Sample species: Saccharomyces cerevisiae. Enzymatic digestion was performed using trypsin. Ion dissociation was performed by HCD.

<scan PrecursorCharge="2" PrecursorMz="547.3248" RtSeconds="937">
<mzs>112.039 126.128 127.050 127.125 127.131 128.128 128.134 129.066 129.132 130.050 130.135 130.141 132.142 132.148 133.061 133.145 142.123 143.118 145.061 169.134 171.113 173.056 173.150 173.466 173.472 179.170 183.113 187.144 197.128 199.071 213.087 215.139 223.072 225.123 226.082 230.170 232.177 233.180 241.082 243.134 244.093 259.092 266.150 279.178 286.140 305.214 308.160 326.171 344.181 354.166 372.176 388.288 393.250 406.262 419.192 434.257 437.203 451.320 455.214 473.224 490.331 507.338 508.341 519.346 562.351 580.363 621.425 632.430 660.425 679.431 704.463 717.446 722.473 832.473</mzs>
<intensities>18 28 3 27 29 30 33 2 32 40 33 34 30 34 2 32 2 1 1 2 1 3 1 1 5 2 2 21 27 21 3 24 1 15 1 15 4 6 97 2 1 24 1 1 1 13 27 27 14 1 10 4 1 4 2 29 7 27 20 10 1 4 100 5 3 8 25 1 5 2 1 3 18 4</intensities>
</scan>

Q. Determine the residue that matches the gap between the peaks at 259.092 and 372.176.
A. Subtraction gives 113.084, which matches the residue mass of leucine or isoleucine (L/I) (113.084).

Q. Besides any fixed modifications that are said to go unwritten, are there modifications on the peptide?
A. Yes. What should be reported: acetylation on the N-terminus and an iTRAQ 8-plex tag on K7.

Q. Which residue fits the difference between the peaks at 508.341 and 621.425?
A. The spacing of 113.084 matches leucine or isoleucine (L/I), whose residue mass is 113.084.

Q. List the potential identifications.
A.
#1 (+42.01)-SEITLGK(+304.21): 99%

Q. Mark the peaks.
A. 451.320 = y(1) +K(+304.21); 508.341 = y(2) +G; 621.425 = y(3) +L; 722.473 = y(4) +T; 130.050 = b(1) +(+42.01)-S; 259.092 = b(2) +E; 372.176 = b(3) +I; 473.224 = b(4) +T; 490.331 = y(2)-H2O; 704.463 = y(4)-H2O; 241.082 = b(2)-H2O; 354.166 = b(3)-H2O; 455.214 = b(4)-H2O; 344.181 = a(3); 305.214 = whole tag

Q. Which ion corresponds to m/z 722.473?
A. For m/z 722.473, the assignment is y(4): the last 4 residues (TLGK), charge 1+.

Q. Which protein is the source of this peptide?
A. Pyruvate decarboxylase isozyme 2 (PDC5, P16467), residues 2 to 8; the same sequence is also encoded elsewhere (other genes: 2).

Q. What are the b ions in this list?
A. b1, b2, b3 and b4.